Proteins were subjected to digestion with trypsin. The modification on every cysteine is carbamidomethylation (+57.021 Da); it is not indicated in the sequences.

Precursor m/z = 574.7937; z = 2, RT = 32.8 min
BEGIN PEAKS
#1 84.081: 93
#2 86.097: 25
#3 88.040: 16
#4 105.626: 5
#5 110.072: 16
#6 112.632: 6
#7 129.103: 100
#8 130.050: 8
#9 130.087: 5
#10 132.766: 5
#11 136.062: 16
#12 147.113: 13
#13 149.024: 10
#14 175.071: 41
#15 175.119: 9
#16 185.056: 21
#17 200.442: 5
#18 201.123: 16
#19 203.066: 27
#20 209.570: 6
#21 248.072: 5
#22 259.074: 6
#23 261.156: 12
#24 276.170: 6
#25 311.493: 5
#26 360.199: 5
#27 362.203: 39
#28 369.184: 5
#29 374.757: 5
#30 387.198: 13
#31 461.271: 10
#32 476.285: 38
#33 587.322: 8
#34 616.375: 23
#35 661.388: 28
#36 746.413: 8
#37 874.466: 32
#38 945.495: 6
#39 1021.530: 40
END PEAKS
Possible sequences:
* DSDGLTVVTNK - 99%
PTMs: none; Chemical formula: C47H81N13O20; Precursor mass error: +0.7 ppm; Measured neutral mass: 1147.573 Da; Residues the ladder does not order: D1-S2, D3-L5, T6-V7
Fragment annotation: K-NH3 immonium = 84.081, L/I immonium = 86.097, a1 = 88.040, y1-H2O = 129.103, y1-NH3 = 130.087, y1 = 147.113, a2 = 175.071, b2-H2O = 185.056, b2 = 203.066, y2 = 261.156, y3 = 362.203, y4 = 461.271, y6 = 661.388
Looks chimeric with: KFEELVQTR, charge 2, m/z 575.32; its peaks: y1 = 175.119, b2 = 276.170, y5 = 616.375, b6 = 746.413, b7 = 874.466, y8 = 1021.530